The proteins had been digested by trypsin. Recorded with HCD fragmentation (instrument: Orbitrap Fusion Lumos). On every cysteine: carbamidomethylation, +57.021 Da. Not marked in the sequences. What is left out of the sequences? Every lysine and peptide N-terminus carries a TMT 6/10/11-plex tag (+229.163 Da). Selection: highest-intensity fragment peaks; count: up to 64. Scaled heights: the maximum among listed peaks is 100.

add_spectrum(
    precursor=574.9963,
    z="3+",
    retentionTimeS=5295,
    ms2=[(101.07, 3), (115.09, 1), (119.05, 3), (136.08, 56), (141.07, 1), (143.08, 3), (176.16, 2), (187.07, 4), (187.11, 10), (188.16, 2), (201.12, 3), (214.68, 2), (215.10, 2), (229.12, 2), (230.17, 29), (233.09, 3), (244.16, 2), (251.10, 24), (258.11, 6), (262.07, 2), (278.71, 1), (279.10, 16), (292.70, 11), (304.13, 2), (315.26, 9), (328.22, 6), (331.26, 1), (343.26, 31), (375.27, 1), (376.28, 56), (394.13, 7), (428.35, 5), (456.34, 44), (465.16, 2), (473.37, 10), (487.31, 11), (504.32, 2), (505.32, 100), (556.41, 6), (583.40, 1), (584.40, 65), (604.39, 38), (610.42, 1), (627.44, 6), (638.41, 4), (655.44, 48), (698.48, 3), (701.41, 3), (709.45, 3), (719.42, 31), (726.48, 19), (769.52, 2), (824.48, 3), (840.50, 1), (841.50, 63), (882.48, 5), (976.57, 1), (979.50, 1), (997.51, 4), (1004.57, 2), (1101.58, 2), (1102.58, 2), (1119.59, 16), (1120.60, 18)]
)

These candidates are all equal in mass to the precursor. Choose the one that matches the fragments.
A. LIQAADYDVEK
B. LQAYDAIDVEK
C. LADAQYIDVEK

The answer is A. Matched b and y ions by option: 14 for A, 7 for B and 7 for C.

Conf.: confident
Identified fragments: 376.28 = y1, 505.32 = y2, 604.39 = y3, 719.42 = y4, 882.48 = y5, 997.51 = y6, 343.26 = b1, 456.34 = b2, 584.40 = b3, 655.44 = b4, 726.48 = b5, 841.50 = b6, 1004.57 = b7, 1119.59 = b8, 487.31 = y2-H2O, 244.16 = y2-H2O++, 701.41 = y4-H2O, 979.50 = y6-H2O, 638.41 = b4-NH3, 709.45 = b5-NH3, 824.48 = b6-NH3, 1101.58 = b8-H2O, 315.26 = a1, 428.35 = a2, 556.41 = a3, 627.44 = a4, 698.48 = a5, 976.57 = a7, 115.09 = int. AA-CO, 143.08 = int. AA, 187.07 = int. AD, 187.11 = int. DV-CO, 201.12 = int. VE-CO, 215.10 = int. DV, 229.12 = int. VE, 251.10 = int. DY-CO, 258.11 = int. AAD, 279.10 = int. DY, 394.13 = int. DYD, 465.16 = int. ADYD, 101.07 = imm. Q, 136.08 = imm. Y, 230.17 = intact tag, 1102.58 = b8-H2O isotope, 1120.60 = b8 isotope